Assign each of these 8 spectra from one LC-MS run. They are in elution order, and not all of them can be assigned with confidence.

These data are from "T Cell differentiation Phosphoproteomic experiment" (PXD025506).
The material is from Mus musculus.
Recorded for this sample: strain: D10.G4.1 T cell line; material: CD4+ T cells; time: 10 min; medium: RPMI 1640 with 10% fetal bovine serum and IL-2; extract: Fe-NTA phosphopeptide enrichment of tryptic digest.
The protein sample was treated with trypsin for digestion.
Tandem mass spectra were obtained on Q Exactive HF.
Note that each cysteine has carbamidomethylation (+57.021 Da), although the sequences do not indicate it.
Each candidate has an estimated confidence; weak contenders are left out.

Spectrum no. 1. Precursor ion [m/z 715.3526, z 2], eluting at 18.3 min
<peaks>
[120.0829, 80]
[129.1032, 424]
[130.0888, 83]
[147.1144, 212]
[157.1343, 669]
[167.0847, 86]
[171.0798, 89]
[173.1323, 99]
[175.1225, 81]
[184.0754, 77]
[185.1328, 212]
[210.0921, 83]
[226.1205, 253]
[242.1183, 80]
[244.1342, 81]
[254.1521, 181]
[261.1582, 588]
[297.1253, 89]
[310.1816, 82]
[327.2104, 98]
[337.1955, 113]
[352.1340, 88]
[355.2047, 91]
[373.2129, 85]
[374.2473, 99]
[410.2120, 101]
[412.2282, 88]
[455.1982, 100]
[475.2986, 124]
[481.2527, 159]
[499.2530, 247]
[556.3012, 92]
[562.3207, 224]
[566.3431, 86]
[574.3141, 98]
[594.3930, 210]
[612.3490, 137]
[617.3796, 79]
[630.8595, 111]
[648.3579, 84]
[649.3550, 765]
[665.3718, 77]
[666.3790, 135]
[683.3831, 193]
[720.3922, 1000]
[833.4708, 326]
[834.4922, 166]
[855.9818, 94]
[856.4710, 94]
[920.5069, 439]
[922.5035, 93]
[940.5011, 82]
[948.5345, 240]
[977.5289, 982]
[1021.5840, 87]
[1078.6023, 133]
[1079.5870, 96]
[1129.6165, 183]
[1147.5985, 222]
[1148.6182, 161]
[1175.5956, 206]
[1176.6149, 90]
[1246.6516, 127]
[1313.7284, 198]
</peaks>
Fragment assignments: 129.1032 -> y1-H2O, 130.0888 -> y1-NH3, 147.1144 -> y1, 157.1343 -> a2, 254.1521 -> b3-H3PO4, 261.1582 -> y2, 355.2047 -> b4-H3PO4, 374.2473 -> y3, 499.2530 -> b6-H3PO4, 562.3207 -> y5, 649.3550 -> y6, 683.3831 -> b8-H3PO4, 720.3922 -> y7, 833.4708 -> y8, 920.5069 -> y9, 977.5289 -> y10, 1147.5985 -> y12-H3PO4
Sequences that fit:
#1 AIS(+79.97)TGSLASSTINK (confidence 0.95)

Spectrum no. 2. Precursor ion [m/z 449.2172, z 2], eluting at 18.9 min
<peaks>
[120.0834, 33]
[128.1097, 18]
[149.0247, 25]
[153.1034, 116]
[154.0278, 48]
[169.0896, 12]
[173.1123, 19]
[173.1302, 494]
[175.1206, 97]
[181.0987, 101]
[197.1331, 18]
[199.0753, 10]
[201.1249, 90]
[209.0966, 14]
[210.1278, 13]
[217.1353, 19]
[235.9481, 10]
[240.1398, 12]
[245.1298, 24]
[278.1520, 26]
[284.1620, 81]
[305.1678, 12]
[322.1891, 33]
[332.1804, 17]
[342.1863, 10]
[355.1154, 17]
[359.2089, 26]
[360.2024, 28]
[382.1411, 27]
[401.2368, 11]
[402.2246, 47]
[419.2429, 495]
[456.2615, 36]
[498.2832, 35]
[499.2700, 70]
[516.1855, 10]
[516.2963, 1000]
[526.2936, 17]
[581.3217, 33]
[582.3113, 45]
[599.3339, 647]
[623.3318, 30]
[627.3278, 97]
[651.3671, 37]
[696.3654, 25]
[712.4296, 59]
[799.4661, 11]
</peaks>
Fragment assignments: 120.0834 -> imm(F), 173.1302 -> a2, 175.1206 -> y1, 201.1249 -> b2, 217.1353 -> PF-CO internal, 245.1298 -> PF internal, 284.1620 -> b3-H3PO4, 322.1891 -> y2, 342.1863 -> PPF internal, 382.1411 -> b3, 419.2429 -> y3, 498.2832 -> y4-H2O, 499.2700 -> y4-NH3, 516.2963 -> y4, 599.3339 -> y5-H3PO4
Sequences that fit:
#1 SLT(+79.97)PPFR (confidence 0.99)

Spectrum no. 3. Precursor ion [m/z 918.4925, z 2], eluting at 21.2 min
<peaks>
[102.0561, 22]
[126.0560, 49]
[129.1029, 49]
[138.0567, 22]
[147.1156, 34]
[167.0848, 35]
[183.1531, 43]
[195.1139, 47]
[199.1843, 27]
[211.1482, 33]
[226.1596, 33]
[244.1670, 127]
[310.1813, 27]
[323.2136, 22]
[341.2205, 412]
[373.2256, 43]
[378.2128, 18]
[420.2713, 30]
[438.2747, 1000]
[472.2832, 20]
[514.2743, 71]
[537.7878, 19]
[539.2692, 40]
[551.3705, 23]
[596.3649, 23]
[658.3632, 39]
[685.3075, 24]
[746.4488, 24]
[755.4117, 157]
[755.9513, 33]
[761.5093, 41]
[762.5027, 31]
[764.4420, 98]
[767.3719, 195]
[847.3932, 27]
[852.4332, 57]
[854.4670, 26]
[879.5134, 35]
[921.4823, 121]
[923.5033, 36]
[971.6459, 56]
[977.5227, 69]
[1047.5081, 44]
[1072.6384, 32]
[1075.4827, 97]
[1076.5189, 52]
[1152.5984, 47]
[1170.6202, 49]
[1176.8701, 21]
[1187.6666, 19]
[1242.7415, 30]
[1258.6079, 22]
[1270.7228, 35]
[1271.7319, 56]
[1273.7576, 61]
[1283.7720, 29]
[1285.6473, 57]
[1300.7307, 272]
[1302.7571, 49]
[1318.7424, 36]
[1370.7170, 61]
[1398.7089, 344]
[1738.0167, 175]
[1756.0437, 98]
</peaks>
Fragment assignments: 102.0561 -> imm(E), 129.1029 -> y1-H2O, 147.1156 -> y1, 195.1139 -> PP internal, 244.1670 -> y2, 341.2205 -> y3, 438.2747 -> y4, 537.7878 -> b10-H3PO4++, 767.3719 -> b7-H3PO4, 971.6459 -> y9, 977.5227 -> b9-H3PO4, 1075.4827 -> b9, 1300.7307 -> b12-H3PO4, 1370.7170 -> a12, 1398.7089 -> b12
Sequences that fit:
#1 LDERPSS(+79.97)PIPLLPPPK (confidence 0.70)
#2 LDERPS(+79.97)SPIPLLPPPK (confidence 0.15)

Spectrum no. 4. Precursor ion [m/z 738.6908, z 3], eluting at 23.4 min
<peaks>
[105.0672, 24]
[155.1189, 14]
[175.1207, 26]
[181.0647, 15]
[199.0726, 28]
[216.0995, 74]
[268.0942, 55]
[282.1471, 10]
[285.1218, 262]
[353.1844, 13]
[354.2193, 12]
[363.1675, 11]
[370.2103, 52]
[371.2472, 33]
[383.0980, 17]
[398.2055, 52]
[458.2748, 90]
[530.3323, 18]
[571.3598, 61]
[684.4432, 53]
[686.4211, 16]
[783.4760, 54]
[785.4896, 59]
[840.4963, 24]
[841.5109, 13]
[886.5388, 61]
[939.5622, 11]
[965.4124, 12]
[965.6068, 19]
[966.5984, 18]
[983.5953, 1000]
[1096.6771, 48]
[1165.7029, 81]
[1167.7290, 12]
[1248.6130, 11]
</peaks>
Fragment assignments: 175.1207 -> y1, 530.3323 -> y4, 686.4211 -> y6, 783.4760 -> y7, 840.4963 -> y8
Sequences that fit:
#1 GVGDHLEEGALS(+79.97)EGPGVELLR (confidence 0.90)

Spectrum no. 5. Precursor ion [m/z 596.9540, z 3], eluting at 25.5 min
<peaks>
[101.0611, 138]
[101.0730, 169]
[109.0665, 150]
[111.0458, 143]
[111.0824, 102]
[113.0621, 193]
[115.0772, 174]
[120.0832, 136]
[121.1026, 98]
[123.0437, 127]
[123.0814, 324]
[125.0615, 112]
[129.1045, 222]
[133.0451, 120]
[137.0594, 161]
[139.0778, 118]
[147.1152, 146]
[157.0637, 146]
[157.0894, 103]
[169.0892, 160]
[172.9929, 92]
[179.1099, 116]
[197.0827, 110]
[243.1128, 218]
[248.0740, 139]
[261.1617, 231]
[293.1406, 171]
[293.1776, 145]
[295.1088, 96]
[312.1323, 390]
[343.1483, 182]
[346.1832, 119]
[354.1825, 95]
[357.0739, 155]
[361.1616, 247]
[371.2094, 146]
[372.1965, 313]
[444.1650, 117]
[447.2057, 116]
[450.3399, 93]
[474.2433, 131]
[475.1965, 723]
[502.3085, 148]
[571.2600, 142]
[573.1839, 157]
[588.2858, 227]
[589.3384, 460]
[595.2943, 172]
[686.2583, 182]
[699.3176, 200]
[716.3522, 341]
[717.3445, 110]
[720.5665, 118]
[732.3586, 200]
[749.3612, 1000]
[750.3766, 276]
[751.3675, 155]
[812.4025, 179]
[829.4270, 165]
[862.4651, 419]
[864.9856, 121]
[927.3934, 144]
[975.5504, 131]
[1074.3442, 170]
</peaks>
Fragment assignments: 101.0730 -> imm(Q), 129.1045 -> y1-H2O, 133.0451 -> imm(C(cam)), 147.1152 -> y1, 243.1128 -> b2, 261.1617 -> y2, 312.1323 -> b3-H3PO4, 371.2094 -> y3-H2O, 372.1965 -> y3-NH3, 474.2433 -> LLCS internal, 475.1965 -> b4-H3PO4, 502.3085 -> y4, 573.1839 -> b4, 588.2858 -> b5-H3PO4, 589.3384 -> y5, 686.2583 -> b5, 716.3522 -> b6-H3PO4, 749.3612 -> y6, 829.4270 -> b7-H3PO4, 862.4651 -> y7, 927.3934 -> b7, 975.5504 -> y8
Sequences that fit:
#1 NQS(+79.97)YLQLLCSLQNK (confidence 0.99)

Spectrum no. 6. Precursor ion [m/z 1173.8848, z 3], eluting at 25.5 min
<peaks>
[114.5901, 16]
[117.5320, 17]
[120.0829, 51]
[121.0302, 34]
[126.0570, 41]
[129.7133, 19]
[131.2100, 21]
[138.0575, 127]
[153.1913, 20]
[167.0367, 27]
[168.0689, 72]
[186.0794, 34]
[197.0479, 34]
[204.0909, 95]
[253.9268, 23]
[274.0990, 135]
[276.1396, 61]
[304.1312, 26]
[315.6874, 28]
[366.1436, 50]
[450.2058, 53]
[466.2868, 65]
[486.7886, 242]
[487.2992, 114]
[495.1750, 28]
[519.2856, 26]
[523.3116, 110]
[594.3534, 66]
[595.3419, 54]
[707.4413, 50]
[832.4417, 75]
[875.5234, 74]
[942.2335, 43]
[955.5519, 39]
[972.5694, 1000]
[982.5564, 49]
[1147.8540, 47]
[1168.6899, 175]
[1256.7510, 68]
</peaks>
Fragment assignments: 120.0829 -> imm(F), 304.1312 -> b3-H2O, 450.2058 -> b4, 466.2868 -> y4, 486.7886 -> y10++, 875.5234 -> y9, 955.5519 -> y10-NH3, 972.5694 -> y10, 1168.6899 -> y12
Sequences that fit:
#1 SSFQITSVTTDYEGPGSPGASDS(+79.97)PVPPALAGPPPR (confidence 0.20)
#2 SSFQITSVTTDYEGPGS(+79.97)PGASDSPVPPALAGPPPR (confidence 0.15)
#3 SSFQITSVTTDYEGPGSPGAS(+79.97)DSPVPPALAGPPPR (confidence 0.05)
#4 SSFQITS(+79.97)VTTDYEGPGSPGASDSPVPPALAGPPPR (confidence 0.05)

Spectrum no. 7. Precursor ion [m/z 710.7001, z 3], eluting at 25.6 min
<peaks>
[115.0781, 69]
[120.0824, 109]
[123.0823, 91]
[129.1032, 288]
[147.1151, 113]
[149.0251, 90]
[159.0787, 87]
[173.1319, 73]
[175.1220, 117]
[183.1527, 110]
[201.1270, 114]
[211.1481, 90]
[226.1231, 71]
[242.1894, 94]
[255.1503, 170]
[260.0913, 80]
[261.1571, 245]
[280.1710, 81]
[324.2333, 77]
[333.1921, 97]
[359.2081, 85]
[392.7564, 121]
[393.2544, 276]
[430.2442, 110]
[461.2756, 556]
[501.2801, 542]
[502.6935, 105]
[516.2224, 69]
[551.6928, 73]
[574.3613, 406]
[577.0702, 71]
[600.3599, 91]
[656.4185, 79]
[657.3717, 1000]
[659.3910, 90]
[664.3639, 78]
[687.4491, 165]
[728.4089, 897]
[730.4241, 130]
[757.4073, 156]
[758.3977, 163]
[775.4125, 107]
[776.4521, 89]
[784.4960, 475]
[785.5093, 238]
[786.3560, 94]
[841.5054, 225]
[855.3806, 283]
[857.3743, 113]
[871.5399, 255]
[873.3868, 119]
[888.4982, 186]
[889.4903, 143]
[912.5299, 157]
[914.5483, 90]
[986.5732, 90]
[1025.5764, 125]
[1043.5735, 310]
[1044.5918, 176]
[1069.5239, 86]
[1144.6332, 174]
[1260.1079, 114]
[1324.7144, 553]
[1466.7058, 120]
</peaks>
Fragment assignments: 120.0824 -> imm(F), 129.1032 -> y1-H2O, 147.1151 -> y1, 242.1894 -> b2, 260.0913 -> GDS internal, 261.1571 -> y2, 280.1710 -> b5-H3PO4++, 324.2333 -> PLL internal, 392.7564 -> y7++, 461.2756 -> y4, 574.3613 -> y5, 664.3639 -> y13-NH3++, 687.4491 -> y6, 728.4089 -> y14-H2O++, 775.4125 -> b7-H3PO4, 784.4960 -> y7, 786.3560 -> b6, 855.3806 -> b7-H2O, 871.5399 -> y8, 873.3868 -> b7, 888.4982 -> b8-H3PO4, 986.5732 -> y9, 1025.5764 -> y10-H2O, 1043.5735 -> y10, 1069.5239 -> b9-H2O, 1144.6332 -> y11
Sequences that fit:
#1 KLS(+79.97)FTESLTGDSPLLSLNK (confidence 0.70)
#2 KLSFT(+79.97)ESLTGDSPLLSLNK (confidence 0.25)

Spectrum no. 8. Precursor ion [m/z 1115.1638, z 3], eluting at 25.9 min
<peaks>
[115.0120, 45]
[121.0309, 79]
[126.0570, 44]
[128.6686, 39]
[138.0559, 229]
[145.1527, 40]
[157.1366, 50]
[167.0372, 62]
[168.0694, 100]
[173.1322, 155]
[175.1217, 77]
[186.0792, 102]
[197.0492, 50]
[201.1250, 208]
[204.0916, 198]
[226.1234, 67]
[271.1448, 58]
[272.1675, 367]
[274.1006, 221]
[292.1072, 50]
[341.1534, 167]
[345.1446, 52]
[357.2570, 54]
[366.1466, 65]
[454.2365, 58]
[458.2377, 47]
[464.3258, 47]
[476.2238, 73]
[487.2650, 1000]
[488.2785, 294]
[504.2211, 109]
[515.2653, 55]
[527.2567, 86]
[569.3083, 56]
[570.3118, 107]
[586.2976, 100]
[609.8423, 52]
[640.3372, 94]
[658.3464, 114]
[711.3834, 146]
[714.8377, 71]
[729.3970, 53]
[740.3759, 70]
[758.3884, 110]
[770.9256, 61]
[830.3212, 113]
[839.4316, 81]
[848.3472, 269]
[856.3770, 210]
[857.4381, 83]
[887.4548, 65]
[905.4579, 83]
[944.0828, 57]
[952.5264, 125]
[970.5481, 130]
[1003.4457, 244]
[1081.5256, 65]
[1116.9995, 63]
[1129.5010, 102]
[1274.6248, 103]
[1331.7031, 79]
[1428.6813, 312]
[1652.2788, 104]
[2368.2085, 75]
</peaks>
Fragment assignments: 173.1322 -> a2, 175.1217 -> y1, 201.1250 -> b2, 271.1448 -> AAQ internal, 272.1675 -> b3, 345.1446 -> SDAA internal, 454.2365 -> LPQD internal, 487.2650 -> y5, 569.3083 -> b6-H2O, 570.3118 -> y6-H3PO4, 640.3372 -> b7-H2O, 658.3464 -> b7, 711.3834 -> b8-H2O, 714.8377 -> y14++, 729.3970 -> b8, 758.3884 -> y8-H3PO4, 839.4316 -> b9-H2O, 856.3770 -> y8, 857.4381 -> b9, 905.4579 -> y9-H3PO4, 952.5264 -> b10-H2O, 1003.4457 -> y9, 1428.6813 -> y14
Sequences that fit:
#1 TVAISDAAQLPQDYCTT(+79.97)PGGTLFSTT(+79.97)PGGTR (confidence 0.50)
#2 TVAISDAAQLPQDY(+79.97)CTTPGGTLFSTT(+79.97)PGGTR (confidence 0.15)
#3 TVAISDAAQLPQDYCT(+79.97)TPGGTLFSTT(+79.97)PGGTR (confidence 0.10)
#4 TVAISDAAQLPQDYCTT(+79.97)PGGTLFS(+79.97)TTPGGTR (confidence 0.05)